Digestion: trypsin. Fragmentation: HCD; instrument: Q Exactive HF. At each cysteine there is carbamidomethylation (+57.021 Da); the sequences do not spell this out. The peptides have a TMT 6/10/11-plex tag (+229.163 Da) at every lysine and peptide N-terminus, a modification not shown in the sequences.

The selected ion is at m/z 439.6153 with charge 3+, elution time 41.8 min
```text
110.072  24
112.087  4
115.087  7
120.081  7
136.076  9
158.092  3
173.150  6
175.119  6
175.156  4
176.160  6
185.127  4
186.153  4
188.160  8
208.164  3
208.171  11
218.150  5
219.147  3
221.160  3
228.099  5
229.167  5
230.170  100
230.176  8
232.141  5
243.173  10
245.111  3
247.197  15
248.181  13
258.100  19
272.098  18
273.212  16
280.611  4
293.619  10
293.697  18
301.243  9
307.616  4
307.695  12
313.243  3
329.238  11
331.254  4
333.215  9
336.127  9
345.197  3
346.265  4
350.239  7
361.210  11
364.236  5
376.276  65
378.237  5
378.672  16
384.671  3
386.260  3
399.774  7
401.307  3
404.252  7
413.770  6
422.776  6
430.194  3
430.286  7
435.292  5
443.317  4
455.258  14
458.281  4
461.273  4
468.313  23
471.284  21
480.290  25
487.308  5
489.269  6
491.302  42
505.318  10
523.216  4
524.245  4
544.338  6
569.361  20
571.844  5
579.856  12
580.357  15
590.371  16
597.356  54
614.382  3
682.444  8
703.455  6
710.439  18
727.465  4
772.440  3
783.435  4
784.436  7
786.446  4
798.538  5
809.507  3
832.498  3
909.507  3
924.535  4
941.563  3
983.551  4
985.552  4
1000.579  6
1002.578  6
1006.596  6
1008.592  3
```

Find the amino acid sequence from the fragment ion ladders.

The neutral mass is 1315.824 Da for the 3+ precursor at m/z 439.6153.

y series read C-terminus first; origin at water plus a proton (19.018):
y1 376.276: +357.258 = K(+229.16)
y2 491.302: +115.026 = D
y3 590.371: +99.069 = V
y4 703.455: +113.084 = L/I
y5 832.498: +129.043 = E
Remainder from the last y ion to MH+: 484.33 = possibly R + V, after taking off the terminal +229.16 (order not shown)

b ions read from the N-terminal end; the starting point is a proton (1.007):
b1 329.238: +328.231 = V with the terminal +229.16
b3 614.382: +285.144 = possibly E + R, or V + W (order not shown)
b4 727.465: +113.083 = L/I
b6 941.563: +214.098 = possibly D + V (order not shown)
Subtracting water and the last b ion from MH+: 357.26 = K(+229.16)

The complement of y 832.498 lies 156.10 from b 329.238: R

The peptide matched here is VRELVDK; its mass is calculated as 1315.823 Da. The mass differences alone cannot distinguish L from I.

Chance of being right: 99%
Assigned peaks:
112.087	imm. R-NH3
230.170	tag ion
243.173	b2^2
301.243	a1
307.695	b3^2
329.238	b1
364.236	b4^2
376.276	y1
413.770	b5^2
468.313	b2-NH3
471.284	b6^2
491.302	y2
590.371	y3
597.356	b3-NH3
614.382	b3
703.455	y4
710.439	b4-NH3
727.465	b4
809.507	b5-NH3
832.498	y5
924.535	b6-NH3
941.563	b6